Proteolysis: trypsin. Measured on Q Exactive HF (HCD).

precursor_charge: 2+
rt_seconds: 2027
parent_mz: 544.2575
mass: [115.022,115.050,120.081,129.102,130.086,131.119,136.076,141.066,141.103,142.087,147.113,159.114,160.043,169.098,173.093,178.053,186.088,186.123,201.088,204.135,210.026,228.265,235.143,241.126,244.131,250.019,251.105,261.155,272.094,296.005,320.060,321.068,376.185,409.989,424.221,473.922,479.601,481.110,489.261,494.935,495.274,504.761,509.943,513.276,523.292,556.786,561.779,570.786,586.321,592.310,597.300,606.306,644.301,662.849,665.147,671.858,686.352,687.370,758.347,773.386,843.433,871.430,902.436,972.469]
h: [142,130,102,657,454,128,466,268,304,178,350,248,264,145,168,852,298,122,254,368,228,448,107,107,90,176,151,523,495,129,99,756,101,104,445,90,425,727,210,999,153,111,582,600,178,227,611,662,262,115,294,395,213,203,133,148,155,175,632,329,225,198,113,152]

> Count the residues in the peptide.
The peptide has 10 residues.

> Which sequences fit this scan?
GGAESYVYNK
Assignment confidence: 0.99

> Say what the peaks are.
b2 115.05, y1-H2O 129.10, y1-NH3 130.09, imm(Y) 136.08, y1 147.11, b3 186.09, y2-NH3 244.13, y2 261.16, y3 424.22, y4 523.29, y5 686.35, y6 773.39, y7 902.44

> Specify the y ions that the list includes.
y1, y2, y3, y4, y5, y6 and y7.

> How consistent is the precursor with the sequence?
The mass error is +2.1 ppm, as the calculated m/z is 544.2564.

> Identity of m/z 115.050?
Ion: b2. m/z: 115.050. Corresponds to the first 2 residues (GG), charge 1+.

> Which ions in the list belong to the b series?
b2 and b3.